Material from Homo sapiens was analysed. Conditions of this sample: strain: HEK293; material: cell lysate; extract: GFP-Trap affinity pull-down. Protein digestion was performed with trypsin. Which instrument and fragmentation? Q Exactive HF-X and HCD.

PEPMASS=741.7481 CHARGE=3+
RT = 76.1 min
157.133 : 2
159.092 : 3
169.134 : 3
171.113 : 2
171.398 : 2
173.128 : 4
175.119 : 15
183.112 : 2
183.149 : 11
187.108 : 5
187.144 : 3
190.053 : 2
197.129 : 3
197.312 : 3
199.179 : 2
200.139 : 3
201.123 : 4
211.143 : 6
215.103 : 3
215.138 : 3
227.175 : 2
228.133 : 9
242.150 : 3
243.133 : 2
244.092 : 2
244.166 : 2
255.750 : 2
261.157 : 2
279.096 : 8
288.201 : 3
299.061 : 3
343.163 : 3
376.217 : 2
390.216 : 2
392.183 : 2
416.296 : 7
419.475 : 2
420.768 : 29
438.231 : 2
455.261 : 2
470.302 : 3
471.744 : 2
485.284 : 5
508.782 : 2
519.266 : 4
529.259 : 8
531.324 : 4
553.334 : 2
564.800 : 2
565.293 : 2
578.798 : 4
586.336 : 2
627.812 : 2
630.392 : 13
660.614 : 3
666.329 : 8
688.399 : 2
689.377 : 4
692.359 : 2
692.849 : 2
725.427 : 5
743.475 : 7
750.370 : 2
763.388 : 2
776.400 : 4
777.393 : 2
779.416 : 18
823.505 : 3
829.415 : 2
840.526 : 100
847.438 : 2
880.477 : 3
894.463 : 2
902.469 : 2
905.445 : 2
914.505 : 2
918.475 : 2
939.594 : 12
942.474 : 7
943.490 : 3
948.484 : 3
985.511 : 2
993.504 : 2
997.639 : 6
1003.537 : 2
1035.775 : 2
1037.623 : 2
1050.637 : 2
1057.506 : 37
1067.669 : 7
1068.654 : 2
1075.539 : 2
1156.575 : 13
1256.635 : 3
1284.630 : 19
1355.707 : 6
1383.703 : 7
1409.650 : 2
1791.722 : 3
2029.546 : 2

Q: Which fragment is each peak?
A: 175.119 -> y1 | 288.201 -> y2 | 416.296 -> y3 | 531.324 -> y4 | 630.392 -> y5 | 743.475 -> y6 | 840.526 -> y7 | 420.768 -> y7²⁺ | 939.594 -> y8 | 470.302 -> y8²⁺ | 519.266 -> b4 | 666.329 -> b5 | 779.416 -> b6 | 390.216 -> b6²⁺ | 942.474 -> b7 | 471.744 -> b7²⁺ | 1057.506 -> b8 | 529.259 -> b8²⁺ | 1156.575 -> b9 | 578.798 -> b9²⁺ | 1284.630 -> b10 | 1383.703 -> b11 | 692.359 -> b11²⁺ | 200.139 -> y3-NH3²⁺ | 823.505 -> y7-NH3 | 1050.637 -> y9-NH3 | 1256.635 -> a10 | 1355.707 -> a11 | 169.134 -> int VP-CO | 183.149 -> int PI-CO | 187.108 -> int DV-CO | 197.129 -> int VP | 211.143 -> int PI | 215.103 -> int DV | 228.133 -> int VQ | 261.157 -> int FL | 279.096 -> int YD | 343.163 -> int DVQ | 392.183 -> int LYD | 553.334 -> int PIVDK

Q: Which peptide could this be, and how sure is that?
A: SRFQFLYDVQVPIVDKIR
Estimated probability: 0.99

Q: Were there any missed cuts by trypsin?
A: The sequence shows 2: after R2 and K16.

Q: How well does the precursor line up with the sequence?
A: Calculated m/z 741.7477 implies an error of +0.6 ppm.

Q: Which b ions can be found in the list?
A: b4, b5, b6, b7, b8, b9, b10 and b11.

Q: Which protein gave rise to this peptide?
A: Monofunctional C1-tetrahydrofolate synthase, mitochondrial (MTHFD1L, Q6UB35), residues 853 to 870.